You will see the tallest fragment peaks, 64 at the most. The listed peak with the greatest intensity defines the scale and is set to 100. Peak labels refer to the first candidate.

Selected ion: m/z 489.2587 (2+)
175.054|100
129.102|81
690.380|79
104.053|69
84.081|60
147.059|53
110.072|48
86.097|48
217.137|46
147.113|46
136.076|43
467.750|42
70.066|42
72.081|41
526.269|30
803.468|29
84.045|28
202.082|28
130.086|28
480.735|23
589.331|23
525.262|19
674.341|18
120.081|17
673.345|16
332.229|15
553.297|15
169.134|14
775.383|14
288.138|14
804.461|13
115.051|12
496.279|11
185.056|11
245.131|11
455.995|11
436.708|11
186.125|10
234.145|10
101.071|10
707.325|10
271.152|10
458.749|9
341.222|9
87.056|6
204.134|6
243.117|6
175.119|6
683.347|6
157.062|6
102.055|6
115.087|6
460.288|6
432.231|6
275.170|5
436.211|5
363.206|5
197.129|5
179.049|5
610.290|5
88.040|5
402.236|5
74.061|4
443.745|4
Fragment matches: y1 +K 147.113, y3 +GK 332.229, y4 +Q 460.288, y5 +E 589.331, y6 +T 690.380, y7 +L 803.468, y7²⁺ 402.236, b1 +(carb)-M 175.054, b2 +L 288.138, y1-H2O 129.102, y1-NH3 130.086, a1 147.059, imm. T 74.061, imm. E-H2O 84.045, imm. K-NH3 84.081, imm. L/I 86.097, imm. Q 101.071, imm. E 102.055, imm. M 104.053
Suggested sequence: (carb)-MLTEQGKK
How sure: 0.99
Chemical formula: C40H72N12O14S
Monoisotopic mass: 976.5012 Da
Error: +1.7 ppm
Organism: Homo sapiens
Order taken from the database: G6-K7

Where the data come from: Sample: Homo sapiens. Digest: trypsin. Fragmented using HCD.